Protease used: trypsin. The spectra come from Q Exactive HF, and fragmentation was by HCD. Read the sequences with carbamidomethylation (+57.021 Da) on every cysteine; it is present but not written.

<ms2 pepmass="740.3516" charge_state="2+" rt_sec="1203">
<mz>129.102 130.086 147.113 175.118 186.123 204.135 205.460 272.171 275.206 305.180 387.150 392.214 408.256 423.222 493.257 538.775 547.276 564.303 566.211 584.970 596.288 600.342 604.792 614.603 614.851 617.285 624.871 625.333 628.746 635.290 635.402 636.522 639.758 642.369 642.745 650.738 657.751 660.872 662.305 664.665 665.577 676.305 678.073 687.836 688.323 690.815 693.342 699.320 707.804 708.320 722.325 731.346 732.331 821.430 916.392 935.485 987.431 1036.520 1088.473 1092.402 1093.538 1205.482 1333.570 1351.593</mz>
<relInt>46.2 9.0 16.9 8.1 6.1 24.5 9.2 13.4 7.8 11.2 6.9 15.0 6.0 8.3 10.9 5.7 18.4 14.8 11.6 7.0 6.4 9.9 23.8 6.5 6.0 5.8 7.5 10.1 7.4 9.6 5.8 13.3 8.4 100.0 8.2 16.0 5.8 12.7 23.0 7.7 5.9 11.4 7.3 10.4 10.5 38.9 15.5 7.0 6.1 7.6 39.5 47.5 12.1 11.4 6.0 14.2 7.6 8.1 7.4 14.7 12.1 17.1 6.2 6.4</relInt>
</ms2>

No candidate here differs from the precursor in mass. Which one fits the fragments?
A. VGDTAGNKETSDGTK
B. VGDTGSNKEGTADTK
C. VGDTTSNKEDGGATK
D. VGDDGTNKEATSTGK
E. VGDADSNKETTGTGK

D = VGDDGTNKEATSTGK. The matched b and y ions number 6 for A, 5 for B, 5 for C, 20 for D and 12 for E.

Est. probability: 99%
Fragment annotation:
- y1, 147.113
- y2, 204.135
- y3, 305.180
- y4, 392.214
- y5, 493.257
- y6, 564.303
- y7, 693.342
- y8, 821.430
- y9, 935.485
- y10, 1036.520
- y11, 1093.538
- y11²⁺, 547.276
- y12²⁺, 604.792
- y13²⁺, 662.305
- y14²⁺, 690.815
- b4, 387.150
- b9, 916.392
- b10, 987.431
- b11, 1088.473
- b14, 1333.570
- y1-NH3, 130.086
- y2-H2O, 186.123
- y7-NH3, 676.305
- y11-NH3²⁺, 538.775
- y12-NH3²⁺, 596.288
- a2, 129.102
- prec-H2O²⁺, 731.346